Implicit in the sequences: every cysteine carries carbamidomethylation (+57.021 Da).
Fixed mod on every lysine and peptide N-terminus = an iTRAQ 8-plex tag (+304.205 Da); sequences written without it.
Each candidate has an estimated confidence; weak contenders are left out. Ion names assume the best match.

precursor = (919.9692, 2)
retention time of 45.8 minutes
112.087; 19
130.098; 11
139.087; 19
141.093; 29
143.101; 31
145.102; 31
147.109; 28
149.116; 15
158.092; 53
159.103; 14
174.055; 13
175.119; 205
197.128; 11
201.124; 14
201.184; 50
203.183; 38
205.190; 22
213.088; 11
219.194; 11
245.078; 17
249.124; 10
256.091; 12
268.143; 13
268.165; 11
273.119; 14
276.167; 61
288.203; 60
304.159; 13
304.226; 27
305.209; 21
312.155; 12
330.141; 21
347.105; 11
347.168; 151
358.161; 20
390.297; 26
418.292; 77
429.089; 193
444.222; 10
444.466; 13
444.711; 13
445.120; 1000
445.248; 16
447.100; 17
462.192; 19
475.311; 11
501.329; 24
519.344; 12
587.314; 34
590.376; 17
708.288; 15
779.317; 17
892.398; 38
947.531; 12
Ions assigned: 175.119 is y(1) +R, 347.168 is y(3) +GD, 462.192 is y(4) +D, 779.317 is y(7) +STE, 892.398 is y(8) +I, 418.292 is b(1) +I, 519.344 is b(2) +T, 590.376 is b(3) +A, 947.531 is b(6) +LED, 158.092 is y(1)-NH3, 273.119 is y(2)-NH3, 330.141 is y(3)-NH3, 501.329 is b(2)-H2O, 390.297 is a(1), 358.161 is int(LED), 112.087 is immonium R-NH3, 305.209 is tag ion
Sequence: ITALEDISTEDGDR (99%)
Molecular formula: C69[13C]7H127N20[15N]O31
Error: +1.4 ppm
Measured neutral mass: 1837.924 Da
Residues whose order the peaks leave open: L4-D6, S8-E10, G12-D13

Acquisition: Material from Rattus rattus was analysed. Sample details: material: INS-1E insulinoma cells; strain: INS-1E. The digestion used trypsin. Acquired on LTQ Orbitrap Velos with HCD.